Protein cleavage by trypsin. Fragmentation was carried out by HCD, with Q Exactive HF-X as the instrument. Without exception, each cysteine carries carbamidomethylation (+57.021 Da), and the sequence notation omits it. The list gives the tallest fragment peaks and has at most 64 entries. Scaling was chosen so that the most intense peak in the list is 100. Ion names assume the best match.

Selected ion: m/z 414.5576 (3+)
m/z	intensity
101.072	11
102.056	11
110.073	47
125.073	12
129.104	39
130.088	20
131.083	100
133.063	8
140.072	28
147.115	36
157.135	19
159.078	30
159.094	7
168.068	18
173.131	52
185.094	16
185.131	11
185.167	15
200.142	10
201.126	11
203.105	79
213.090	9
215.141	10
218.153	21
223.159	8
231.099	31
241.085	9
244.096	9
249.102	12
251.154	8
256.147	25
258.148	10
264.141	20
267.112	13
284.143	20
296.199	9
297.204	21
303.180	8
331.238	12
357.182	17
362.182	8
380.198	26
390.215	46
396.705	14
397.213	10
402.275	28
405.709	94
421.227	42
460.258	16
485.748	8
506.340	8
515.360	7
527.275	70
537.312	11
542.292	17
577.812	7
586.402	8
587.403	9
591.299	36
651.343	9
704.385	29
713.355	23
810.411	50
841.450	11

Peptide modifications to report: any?
No.

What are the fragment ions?
y1 = 147.115; y4 = 460.258; y5 = 591.299; y6 = 704.385; y7 = 841.450; y7(2+) = 421.227; y8(2+) = 485.748; y9(2+) = 542.292; y10(2+) = 577.812; b2 = 159.078; y1-H2O = 129.104; y1-NH3 = 130.088; y2-NH3 = 258.148; a2 = 131.083; internal-LEH = 380.198; immonium Q = 101.072; immonium E = 102.056; immonium H = 110.073

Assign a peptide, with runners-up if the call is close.
SALEHIMGQQK 0.90

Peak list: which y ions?
y1, y4, y5, y6, y7, y8, y9 and y10.